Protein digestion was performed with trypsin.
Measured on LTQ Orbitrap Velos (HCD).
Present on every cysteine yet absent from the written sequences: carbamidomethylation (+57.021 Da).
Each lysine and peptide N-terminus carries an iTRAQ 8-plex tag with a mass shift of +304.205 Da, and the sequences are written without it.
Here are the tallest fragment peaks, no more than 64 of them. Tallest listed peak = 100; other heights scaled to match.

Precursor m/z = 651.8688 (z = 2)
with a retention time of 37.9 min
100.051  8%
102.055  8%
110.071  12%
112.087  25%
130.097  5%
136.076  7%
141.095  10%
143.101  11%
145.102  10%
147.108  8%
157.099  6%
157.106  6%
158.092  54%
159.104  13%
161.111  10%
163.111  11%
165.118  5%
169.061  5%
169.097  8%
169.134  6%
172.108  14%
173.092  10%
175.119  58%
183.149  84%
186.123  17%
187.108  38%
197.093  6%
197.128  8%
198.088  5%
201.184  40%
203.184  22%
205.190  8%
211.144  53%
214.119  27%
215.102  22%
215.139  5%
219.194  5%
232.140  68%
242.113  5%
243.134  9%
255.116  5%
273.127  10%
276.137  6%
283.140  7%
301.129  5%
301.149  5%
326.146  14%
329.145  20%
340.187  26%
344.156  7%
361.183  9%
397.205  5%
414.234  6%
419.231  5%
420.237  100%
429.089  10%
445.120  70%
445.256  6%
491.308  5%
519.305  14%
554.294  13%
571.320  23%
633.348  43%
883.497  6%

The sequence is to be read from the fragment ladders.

The neutral mass is 1301.723 Da for the 2+ precursor at m/z 651.8688.

y series read C-terminus first; origin at water plus a proton (19.018):
y1 175.119: +156.101 = R
y2 232.140: +57.021 = G
y3 361.183: +129.043 = E
y5 571.320: +210.137 = tentatively L/I + P, order unknown
y 883.497: +312.177 = an open gap
Beyond the last y ion, up to the whole peptide (MH+): 419.23 = D with the terminal +304.21

From the N-terminus, the b series, with one proton (1.007) as its origin:
b1 420.237: +419.230 = D with the terminal +304.21
b2 519.305: +99.068 = V
b3 633.348: +114.043 = N

The complement of y 571.320 lies 99.07 from b 633.348: V

What the steps support is DVNV{210.137}EGR; they leave the rest open.

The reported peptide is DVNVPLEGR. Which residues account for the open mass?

210.137: PL, 210.137 by calculation
The peptide's calculated mass is 1301.725 Da.

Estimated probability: 99%
Assignments:
- 175.119: y1
- 232.140: y2
- 361.183: y3
- 571.320: y5
- 883.497: y8
- 420.237: b1
- 519.305: b2
- 633.348: b3
- 157.106: y1-H2O
- 158.092: y1-NH3
- 344.156: y3-NH3
- 554.294: y5-NH3
- 491.308: a2
- 340.187: internal PLE
- 397.205: internal PLEG
- 102.055: imm. E
- 112.087: imm. R-NH3